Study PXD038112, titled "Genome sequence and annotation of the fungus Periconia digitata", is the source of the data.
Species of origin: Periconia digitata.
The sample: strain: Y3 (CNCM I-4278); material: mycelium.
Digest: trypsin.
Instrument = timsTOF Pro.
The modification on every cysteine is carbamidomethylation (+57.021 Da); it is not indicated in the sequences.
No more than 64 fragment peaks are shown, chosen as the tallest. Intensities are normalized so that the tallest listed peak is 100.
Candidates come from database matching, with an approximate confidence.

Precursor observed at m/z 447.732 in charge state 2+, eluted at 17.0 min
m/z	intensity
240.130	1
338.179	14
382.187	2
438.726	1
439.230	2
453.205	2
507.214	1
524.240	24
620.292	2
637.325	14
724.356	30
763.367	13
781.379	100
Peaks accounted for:
y2 +YR: 338.179
y3 +D: 453.205
y4 +A: 524.240
y5 +L: 637.325
y6 +S: 724.356
y7 +G: 781.379
y4-NH3: 507.214
y5-NH3: 620.292
y7-H2O: 763.367
y7-H2O 2+: 382.187
b3-H2O: 240.130
p-H2O 2+: 438.726
Rank 1: IGSLADYR
Chance of being right: 0.99
Modifications: none | Formula: C39H63N11O13 | Calculated mass: 893.4607 Da | Explained intensity: 99% | Bond coverage: 6 of 7 | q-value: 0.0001 | Protein: Presequence translocated-associated motor subunit PAM17 (PDIGIT_LOCUS14681, A0A9W4UTE1) | Organism: Periconia digitata